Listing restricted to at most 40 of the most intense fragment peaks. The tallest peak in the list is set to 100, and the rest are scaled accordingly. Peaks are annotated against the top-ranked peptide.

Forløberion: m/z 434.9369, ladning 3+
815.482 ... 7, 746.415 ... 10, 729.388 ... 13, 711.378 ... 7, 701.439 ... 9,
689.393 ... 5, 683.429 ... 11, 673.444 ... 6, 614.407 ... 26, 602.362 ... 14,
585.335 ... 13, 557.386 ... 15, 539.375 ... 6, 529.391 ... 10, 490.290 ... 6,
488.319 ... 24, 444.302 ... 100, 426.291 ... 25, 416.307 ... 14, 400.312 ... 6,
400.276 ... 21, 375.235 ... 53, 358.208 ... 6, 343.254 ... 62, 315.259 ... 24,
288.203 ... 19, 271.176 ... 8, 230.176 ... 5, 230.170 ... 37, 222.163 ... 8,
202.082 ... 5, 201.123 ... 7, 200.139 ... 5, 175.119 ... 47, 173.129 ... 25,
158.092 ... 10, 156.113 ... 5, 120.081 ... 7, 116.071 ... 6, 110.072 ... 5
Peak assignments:
  175.119 y1 +R
  288.203 y2 +I
  375.235 y3 +S
  488.319 y4 +L
  602.362 y5 +N
  689.393 y6 +S
  746.415 y7 +G
  343.254 b1 +(+229.16)-L
  444.302 b2 +T
  557.386 b3 +I
  614.407 b4 +G
  701.439 b5 +S
  815.482 b6 +N
  158.092 y1-NH3
  271.176 y2-NH3
  358.208 y3-NH3
  585.335 y5-NH3
  729.388 y7-NH3
  426.291 b2-H2O
  539.375 b3-H2O
  683.429 b5-H2O
  315.259 a1
  416.307 a2
  529.391 a3
  673.444 a5
  173.129 internal-LS-CO
  201.123 internal-LS
  202.082 internal-SN
  230.170 tag ion
Peptide call: (+229.16)-LTIGSNLSIR
Confidence in the match: 0.99
PTMs: a TMT 6/10/11-plex tag on the N-terminus; Formula: C54[13C]4H104N15[15N]O17; Calculated monoisotopic mass: 1301.7870 Da; Explained intensity: 88%; Bonds covered: 9 of 9; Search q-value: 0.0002; Protein's organism: Homo sapiens; Observed mass: 1301.789 Da

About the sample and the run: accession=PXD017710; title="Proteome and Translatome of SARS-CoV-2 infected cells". Sample: Homo sapiens. Conditions of this sample: run type: fraction series; material: cells; fraction: 7. Digestion: trypsin. Instrument: Q Exactive HF; fragmentation: HCD.